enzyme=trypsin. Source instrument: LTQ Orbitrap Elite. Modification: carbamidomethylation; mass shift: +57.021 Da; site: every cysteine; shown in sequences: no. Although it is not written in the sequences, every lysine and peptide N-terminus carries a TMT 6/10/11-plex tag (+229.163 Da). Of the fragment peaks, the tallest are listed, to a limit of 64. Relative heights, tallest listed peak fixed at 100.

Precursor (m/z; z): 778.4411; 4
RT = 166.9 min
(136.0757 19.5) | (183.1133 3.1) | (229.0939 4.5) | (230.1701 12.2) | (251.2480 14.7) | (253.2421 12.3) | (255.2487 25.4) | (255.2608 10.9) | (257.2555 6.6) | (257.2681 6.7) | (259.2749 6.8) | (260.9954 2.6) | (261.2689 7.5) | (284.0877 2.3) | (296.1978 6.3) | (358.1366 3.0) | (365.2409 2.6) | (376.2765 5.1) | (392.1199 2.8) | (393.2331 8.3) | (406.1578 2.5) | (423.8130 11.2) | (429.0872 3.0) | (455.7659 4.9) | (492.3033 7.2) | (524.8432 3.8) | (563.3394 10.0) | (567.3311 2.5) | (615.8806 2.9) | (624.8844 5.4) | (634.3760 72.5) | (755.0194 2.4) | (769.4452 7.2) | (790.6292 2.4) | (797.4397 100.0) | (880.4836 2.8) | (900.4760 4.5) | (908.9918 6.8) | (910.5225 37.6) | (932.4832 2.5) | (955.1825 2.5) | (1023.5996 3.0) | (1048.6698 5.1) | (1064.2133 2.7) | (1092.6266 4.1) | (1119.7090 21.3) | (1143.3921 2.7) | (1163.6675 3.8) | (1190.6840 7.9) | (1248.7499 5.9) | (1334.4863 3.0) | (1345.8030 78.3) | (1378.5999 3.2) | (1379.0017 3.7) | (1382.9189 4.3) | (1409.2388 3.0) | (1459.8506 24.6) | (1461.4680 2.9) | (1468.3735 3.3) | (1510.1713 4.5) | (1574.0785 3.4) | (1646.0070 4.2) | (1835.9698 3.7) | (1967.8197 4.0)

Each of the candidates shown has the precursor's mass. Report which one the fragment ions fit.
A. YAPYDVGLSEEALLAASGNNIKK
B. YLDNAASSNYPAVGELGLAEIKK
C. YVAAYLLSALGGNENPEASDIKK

C fits best. Match counts for b and y ions: 3 for A, 3 for B and 18 for C.

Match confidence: 0.99
Annotation:
  376.2765 y1
  423.8130 y3²⁺
  1048.6698 y5
  524.8432 y5²⁺
  1119.7090 y6
  1248.7499 y7
  624.8844 y7²⁺
  1345.8030 y8
  1459.8506 y9
  880.4836 y12²⁺
  908.9918 y13²⁺
  393.2331 b1
  492.3033 b2
  563.3394 b3
  634.3760 b4
  797.4397 b5
  910.5225 b6
  1023.5996 b7
  615.8806 y7-H2O²⁺
  900.4760 y13-NH3²⁺
  1092.6266 b8-H2O
  1163.6675 b9-H2O
  365.2409 a1
  769.4452 a5
  229.0939 internal GGN
  358.1366 internal NEN
  136.0757 immonium Y
  230.1701 cleaved tag